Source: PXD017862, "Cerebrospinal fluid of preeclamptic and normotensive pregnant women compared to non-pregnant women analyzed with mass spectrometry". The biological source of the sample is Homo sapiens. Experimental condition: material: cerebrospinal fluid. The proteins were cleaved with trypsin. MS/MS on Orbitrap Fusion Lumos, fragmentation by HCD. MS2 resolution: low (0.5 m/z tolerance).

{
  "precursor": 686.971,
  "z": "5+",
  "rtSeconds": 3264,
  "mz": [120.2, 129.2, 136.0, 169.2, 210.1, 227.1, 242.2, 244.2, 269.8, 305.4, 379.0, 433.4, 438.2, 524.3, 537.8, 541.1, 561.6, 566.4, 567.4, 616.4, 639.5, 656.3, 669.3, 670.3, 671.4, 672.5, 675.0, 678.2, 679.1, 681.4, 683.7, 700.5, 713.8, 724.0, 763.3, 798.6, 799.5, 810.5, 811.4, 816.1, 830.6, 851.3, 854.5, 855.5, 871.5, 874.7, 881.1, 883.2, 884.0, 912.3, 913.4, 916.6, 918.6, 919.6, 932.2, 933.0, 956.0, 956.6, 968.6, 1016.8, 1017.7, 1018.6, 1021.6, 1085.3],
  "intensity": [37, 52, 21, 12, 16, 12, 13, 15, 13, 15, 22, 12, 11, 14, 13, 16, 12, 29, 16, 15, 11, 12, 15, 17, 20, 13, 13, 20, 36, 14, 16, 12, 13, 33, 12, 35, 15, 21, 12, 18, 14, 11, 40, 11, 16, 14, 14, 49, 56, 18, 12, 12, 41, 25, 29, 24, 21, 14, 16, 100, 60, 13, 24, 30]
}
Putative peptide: LKKPVAFSDYIHPVCLPDRETAASLLQAGYK
Posterior probability: 99%
Runners-up: none close
Formula: C157H248N40O44S
Theoretical neutral mass: 3429.8119 Da
Protein: Prothrombin (F2, P00734)
Protein's organism: Homo sapiens
Annotated peaks:
438.2,y(4)
679.1,y(6)
1021.6,y(10)
810.5,y(15)^2
918.6,y(17)^2
1016.8,y(19)^2
1085.3,y(20)^2
724.0,y(20)^3
883.2,y(24)^3
242.2,b(2)
871.5,b(8)
700.5,b(12)^2
798.6,b(14)^2
129.2,y(1)-18
566.4,y(5) or b(5)
854.5,y(23)^3 or b(8)-17
956.0,y(26)^3 or b(26)^3
683.7,precursor-18^5
120.2,imm. F
136.0,imm. Y